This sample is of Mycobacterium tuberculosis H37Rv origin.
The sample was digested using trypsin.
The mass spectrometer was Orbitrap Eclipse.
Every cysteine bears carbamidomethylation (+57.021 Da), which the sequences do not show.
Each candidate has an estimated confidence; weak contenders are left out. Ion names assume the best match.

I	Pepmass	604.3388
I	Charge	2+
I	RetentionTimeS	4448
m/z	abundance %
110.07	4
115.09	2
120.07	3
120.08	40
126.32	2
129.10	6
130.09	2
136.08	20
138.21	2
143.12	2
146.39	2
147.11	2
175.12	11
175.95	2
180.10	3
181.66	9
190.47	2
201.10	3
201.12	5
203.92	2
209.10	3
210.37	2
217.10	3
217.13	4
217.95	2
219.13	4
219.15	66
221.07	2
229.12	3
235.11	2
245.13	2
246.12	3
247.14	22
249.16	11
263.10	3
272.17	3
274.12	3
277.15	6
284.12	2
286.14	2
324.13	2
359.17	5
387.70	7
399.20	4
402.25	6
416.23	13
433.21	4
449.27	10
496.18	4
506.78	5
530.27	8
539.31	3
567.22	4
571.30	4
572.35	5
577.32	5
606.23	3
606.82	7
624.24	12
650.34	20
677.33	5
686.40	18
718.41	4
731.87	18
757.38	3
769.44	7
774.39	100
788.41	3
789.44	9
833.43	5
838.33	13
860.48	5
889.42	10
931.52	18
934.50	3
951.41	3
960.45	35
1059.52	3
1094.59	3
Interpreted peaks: 175.12 is y(1) +R, 718.41 is y(6), 789.44 is y(7) +A, 860.48 is y(8) +A, 931.52 is y(9) +A, 1094.59 is y(10) +Y, 277.15 is b(2) +IY, 249.16 is a(2), 136.08 is imm. Y
Putative IDs:
1) IYAAATDLITR [0.90]
Elemental formula: C54H90N14O17
Bonds covered: 6 of 10
Organism: Mycobacterium tuberculosis
Apparently also in the isolation window: FVADPFNPGSR, 2+, precursor 603.80. Ions: 247.14 is b(2), 416.23 is y(4), 433.21 is b(4), 530.27 is y(5), 677.33 is b(6), 774.39 is y(7), 889.42 is y(8), 960.45 is y(9), 1059.52 is y(10)